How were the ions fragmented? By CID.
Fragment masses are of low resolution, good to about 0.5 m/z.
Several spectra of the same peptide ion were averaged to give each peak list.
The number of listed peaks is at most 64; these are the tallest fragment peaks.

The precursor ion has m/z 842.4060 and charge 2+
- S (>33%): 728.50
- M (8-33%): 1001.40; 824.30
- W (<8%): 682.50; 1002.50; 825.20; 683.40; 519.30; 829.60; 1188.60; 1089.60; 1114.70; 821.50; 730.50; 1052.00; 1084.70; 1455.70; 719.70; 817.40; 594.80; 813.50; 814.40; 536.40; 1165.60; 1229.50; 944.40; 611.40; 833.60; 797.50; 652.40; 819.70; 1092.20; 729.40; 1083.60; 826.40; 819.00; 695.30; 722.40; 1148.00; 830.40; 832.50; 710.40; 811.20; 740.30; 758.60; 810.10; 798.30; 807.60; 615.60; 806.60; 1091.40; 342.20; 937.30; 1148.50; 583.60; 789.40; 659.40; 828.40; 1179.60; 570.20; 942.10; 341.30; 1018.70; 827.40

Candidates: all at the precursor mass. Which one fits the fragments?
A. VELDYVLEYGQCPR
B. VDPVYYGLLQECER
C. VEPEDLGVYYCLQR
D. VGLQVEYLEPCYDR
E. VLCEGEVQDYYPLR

(C)
How many b and y ions does each candidate match? 5 for A, 2 for B, 13 for C, 1 for D and 2 for E.

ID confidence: 0.99
Matched peaks:
519.30 y4
682.50 y5
944.40 y7
1001.40 y8
1114.70 y9
1455.70 y12
728.50 y12²⁺
683.40 b6
740.30 b7
1002.50 b9
1165.60 b10
722.40 b7-H2O
821.50 b8-H2O
833.60 prec-H2O²⁺